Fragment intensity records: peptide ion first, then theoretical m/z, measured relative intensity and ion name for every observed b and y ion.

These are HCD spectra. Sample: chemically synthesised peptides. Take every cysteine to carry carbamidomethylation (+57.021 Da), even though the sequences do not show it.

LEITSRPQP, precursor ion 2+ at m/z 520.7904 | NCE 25
116.071	17	y1
243.134	77	b2
356.218	10	b3
399.727	14	y7 2+
584.315	22	y5
685.363	46	y6
798.447	100	y7
925.510	22	b8
927.489	8	y8

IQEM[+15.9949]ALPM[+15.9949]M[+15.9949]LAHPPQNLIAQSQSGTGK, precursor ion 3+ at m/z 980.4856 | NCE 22
225.121	4	y5 2+
242.150	22	b2
362.203	1	y4
371.193	8	b3
449.235	1	y5
518.228	6	b4
589.265	16	b5
664.326	4	y7
702.349	35	b6
707.830	2	b12 2+
763.402	11	y15 2+
792.385	3	y8
831.932	7	y16 2+
863.422	5	y9
867.450	4	y17 2+
976.506	5	y10
982.476	3	b17 2+
1071.028	2	y20 2+
1074.536	2	b19 2+
1119.554	100	y21 2+
1138.565	2	b20 2+
1176.096	14	y22 2+
1211.615	9	y23 2+
1285.132	8	y24 2+
1318.137	7	b24 2+
1349.653	19	y25 2+
1414.653	2	b12
1525.797	5	y15

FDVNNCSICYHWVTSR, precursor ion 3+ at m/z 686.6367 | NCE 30
175.119	14	y1
262.151	12	y2
263.103	100	b2
362.171	13	b3
363.199	42	y3
393.206	18	y6 2+
462.267	44	y4
474.738	7	y7 2+
476.214	5	b4
554.753	45	y8 2+
590.257	5	b5
611.295	22	y9 2+
648.346	77	y5
654.811	56	y10 2+
734.827	52	y11 2+
785.405	54	y6
791.848	45	y12 2+
848.870	53	y13 2+
898.404	22	y14 2+
948.469	34	y7
955.917	13	y15 2+
1108.499	61	y8
1221.583	13	y9
1308.615	19	y10
1468.646	4	y11

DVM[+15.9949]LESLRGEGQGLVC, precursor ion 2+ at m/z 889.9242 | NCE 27
179.048	100	y1
215.103	8	b2
278.117	79	y2
362.138	41	b3
391.201	2	y3
448.222	6	y4
475.222	14	b4
573.777	3	b10 2+
576.281	5	y5
588.296	4	y11 2+
602.287	2	b11 2+
604.265	11	b5
633.302	10	y6
666.317	9	b12 2+
691.297	4	b6
694.827	83	b13 2+
751.369	19	b14 2+
782.877	2	y14 2+
800.904	5	b15 2+
804.381	2	b7
819.367	6	y8
960.482	21	b8
975.468	13	y9
1017.503	4	b9
1088.552	8	y10
1146.546	27	b10
1175.584	21	y11
1203.567	7	b11
1304.626	12	y12
1331.626	20	b12
1388.647	23	b13
1417.710	10	y13
1501.732	45	b14
1600.800	21	b15

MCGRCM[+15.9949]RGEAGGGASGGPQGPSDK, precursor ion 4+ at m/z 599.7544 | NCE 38
147.113	10	y1
223.616	3	y4 2+
262.140	13	y2
292.078	3	b2
316.156	2	y6 2+
349.172	9	y3
364.682	56	y7 2+
393.193	9	y8 2+
421.704	2	y9 2+
446.225	30	y4
447.176	5	b12 3+
465.220	2	y10 2+
466.183	6	b13 3+
484.688	2	b7 2+
503.246	93	y5
513.198	10	b8 2+
518.872	3	b15 3+
577.720	4	b9 2+
631.305	16	y6
641.749	8	b11 2+
670.260	18	b12 2+
698.771	100	b13 2+
712.293	2	b22 3+
728.357	42	y7
734.289	42	b14 2+
777.805	7	b15 2+
785.379	16	y8
806.316	11	b16 2+
834.827	35	b17 2+
842.400	21	y9
929.432	9	y10

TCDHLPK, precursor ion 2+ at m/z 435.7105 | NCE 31
147.113	25	y1
244.166	100	y2
262.086	16	b2
314.131	1	b5 2+
357.250	18	y3
377.113	5	b3
385.187	41	y6 2+
494.309	16	y4
514.171	37	b4
609.336	42	y5
627.255	42	b5
724.308	5	b6
769.366	26	y6

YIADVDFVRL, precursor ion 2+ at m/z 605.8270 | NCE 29
132.102	10	y1
277.155	33	b2
288.203	4	y2
348.192	6	b3
387.271	3	y3
463.219	3	b4
534.340	9	y4
562.287	4	b5
649.367	21	y5
748.435	18	y6
863.462	24	y7
934.499	100	y8
1047.583	6	y9